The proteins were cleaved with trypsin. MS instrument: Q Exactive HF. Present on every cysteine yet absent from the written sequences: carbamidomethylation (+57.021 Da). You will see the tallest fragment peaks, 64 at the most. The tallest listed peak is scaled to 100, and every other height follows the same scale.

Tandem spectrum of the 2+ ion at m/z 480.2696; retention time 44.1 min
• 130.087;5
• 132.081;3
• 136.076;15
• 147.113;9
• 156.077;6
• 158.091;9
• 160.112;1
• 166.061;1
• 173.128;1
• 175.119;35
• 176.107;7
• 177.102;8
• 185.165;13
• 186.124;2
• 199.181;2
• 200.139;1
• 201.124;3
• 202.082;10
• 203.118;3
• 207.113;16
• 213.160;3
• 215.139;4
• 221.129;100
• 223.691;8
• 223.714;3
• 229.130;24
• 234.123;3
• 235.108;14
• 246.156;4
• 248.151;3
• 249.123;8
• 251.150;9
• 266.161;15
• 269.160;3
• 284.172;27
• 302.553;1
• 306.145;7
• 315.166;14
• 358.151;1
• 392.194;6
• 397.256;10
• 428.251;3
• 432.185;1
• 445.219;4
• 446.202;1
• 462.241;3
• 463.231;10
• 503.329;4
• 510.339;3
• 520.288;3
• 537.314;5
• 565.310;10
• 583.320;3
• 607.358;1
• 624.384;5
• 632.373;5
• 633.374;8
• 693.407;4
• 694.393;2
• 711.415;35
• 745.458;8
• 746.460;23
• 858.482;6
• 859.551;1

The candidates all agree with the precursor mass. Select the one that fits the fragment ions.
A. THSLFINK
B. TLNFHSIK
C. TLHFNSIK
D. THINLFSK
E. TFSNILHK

The answer is E.

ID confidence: confident, 99%
Matched peaks: {"y1-17": 130.09, "y1": 147.11, "a2": 221.13, "b2": 249.12, "y2-18": 266.16, "y2": 284.17, "int(SNI)": 315.17, "y3": 397.26, "int(SNIL)": 428.25, "b4-18": 432.19, "y4": 510.34, "y5-17": 607.36, "y5": 624.38, "y6-18": 693.41, "y6-17": 694.39, "y6": 711.42, "y7": 858.48}